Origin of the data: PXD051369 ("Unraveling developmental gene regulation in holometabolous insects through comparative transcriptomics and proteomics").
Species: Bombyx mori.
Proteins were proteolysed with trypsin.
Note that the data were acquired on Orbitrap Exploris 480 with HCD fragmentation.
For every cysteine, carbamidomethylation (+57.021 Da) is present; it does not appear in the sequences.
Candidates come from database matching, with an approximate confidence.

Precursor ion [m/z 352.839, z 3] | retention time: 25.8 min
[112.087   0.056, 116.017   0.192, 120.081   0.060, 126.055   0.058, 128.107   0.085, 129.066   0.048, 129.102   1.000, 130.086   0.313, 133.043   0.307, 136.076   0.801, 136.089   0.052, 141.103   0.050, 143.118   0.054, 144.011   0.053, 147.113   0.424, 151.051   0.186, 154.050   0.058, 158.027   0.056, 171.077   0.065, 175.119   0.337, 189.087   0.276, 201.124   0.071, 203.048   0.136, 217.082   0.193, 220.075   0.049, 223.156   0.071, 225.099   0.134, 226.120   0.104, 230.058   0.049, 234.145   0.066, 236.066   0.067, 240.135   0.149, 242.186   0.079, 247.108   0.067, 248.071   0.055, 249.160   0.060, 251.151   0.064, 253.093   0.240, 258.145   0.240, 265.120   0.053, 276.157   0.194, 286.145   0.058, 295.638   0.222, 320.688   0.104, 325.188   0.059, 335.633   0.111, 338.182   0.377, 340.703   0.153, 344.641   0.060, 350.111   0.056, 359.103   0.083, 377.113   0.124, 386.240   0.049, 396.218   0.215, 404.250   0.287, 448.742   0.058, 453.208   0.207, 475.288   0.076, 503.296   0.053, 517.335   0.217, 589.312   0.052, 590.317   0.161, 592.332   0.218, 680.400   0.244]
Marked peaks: 129.102 y1-H2O; 130.086 y1-NH3; 133.043 a1; 136.076 imm(Y); 147.113 y1; 220.075 a2; 230.058 b2-H2O; 248.071 b2; 258.145 y2-H2O; 276.157 y2; 340.703 y5++; 359.103 b3-H2O; 377.113 b3; 386.240 y3-H2O; 396.218 y6-H2O++; 404.250 y3; 448.742 y7++; 517.335 y4; 680.400 y5
Sequence: CSEYLKEK (prob. 99%)
Modifications: only the fixed ones; Backbone bonds with an ion: 7 of 7; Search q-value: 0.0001; Observed mass: 1055.495 Da